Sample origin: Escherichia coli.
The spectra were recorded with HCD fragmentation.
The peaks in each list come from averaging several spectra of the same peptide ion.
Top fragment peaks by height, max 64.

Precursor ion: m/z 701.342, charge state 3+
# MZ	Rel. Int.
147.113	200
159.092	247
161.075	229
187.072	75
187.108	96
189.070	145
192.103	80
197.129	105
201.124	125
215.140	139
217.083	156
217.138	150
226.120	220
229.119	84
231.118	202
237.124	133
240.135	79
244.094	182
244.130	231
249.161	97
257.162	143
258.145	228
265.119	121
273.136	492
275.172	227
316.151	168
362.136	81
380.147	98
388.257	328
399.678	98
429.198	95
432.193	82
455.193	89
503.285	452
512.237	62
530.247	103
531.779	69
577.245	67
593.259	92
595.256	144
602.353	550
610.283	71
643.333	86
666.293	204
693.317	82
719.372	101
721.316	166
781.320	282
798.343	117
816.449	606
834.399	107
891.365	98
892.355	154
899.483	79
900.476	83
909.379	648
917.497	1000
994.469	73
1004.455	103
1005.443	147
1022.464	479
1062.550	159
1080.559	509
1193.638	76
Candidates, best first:
* GMDKYADQLYTDVVDLQK: confident, 99%
Modified residues: none; Molecular formula: C92H144N22O32S; Monoisotopic mass: 2101.0038 Da; Bonds covered: 14 of 17
Fragment ions:
y1: 147.113
y2: 275.172
y3: 388.257
y4: 503.285
y5: 602.353
y7: 816.449
y8: 917.497
y9: 1080.559
y10: 1193.638
b2: 189.070
b4: 432.193
b5: 595.256
b6: 666.293
b7: 781.320
b8: 909.379
b8^2+: 455.193
b9: 1022.464
y2-18: 257.162
y2-17: 258.145
y8-18: 899.483
y8-17: 900.476
y9-18: 1062.550
y9-18^2+: 531.779
b5-18: 577.245
b8-18: 891.365
b8-17: 892.355
b9-18: 1004.455
b9-17: 1005.443
a2: 161.075
a9: 994.469
internal-AD: 187.072
internal-DL-28: 201.124
internal-TD: 217.083
internal-DL: 229.119
internal-YT-28: 237.124
internal-DQ: 244.094
internal-DK: 244.130
internal-YT: 265.119
internal-TDV: 316.151
internal-YTD-18: 362.136
internal-YTD: 380.147
internal-DVVD: 429.198